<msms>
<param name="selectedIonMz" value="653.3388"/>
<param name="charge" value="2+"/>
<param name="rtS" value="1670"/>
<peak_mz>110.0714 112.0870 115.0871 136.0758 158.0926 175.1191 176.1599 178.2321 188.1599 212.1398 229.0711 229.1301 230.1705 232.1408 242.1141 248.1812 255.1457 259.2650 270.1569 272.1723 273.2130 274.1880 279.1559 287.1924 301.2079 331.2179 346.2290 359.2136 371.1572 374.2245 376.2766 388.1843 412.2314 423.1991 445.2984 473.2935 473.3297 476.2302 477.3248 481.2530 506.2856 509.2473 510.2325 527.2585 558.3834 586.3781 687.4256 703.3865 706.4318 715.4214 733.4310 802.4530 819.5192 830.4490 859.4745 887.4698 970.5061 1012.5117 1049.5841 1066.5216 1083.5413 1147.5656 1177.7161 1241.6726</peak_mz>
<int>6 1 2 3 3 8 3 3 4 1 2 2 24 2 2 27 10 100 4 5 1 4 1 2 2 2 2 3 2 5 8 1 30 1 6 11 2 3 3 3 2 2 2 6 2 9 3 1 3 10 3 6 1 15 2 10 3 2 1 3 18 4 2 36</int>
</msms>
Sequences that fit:
1. [TMT6plex]-GSVLEN[Deamidated]GM[Oxidation]PR [0.99]
Modified residues: a TMT 6/10/11-plex tag on the N-terminus, deamidation on N6 and oxidation on M8
Calculated mass: 1304.6597 Da
Precursor error: +2.5 ppm
Intensity explained: 39%
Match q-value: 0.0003
Taxon: Bacillus subtilis
Labelled peaks: 112.09 -> imm. R-NH3 | 158.09 -> y(1)-NH3 | 175.12 -> y(1) | 230.17 -> whole tag | 255.15 -> y(2)-NH3 | 272.17 -> y(2) | 287.19 -> b(1) | 346.23 -> a(2) | 374.22 -> b(2) | 412.23 -> y(4)-CH4SO | 445.30 -> a(3) | 473.29 -> b(3) | 476.23 -> y(4) | 527.26 -> y(5)-CH4SO | 558.38 -> a(4) | 586.38 -> b(4) | 687.43 -> a(5) | 715.42 -> b(5) | 802.45 -> a(6) | 830.45 -> b(6) | 859.47 -> a(7) | 887.47 -> b(7) | 970.51 -> b(8)-CH4SO

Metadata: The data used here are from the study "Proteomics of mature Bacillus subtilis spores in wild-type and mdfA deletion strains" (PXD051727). Sample: Bacillus subtilis PY79. Recorded for this sample: strain: PY79; material: mature spores; extract: high pH reversed-phase peptide fraction; fraction: 1. Digested with trypsin. The spectra were recorded on Orbitrap Fusion.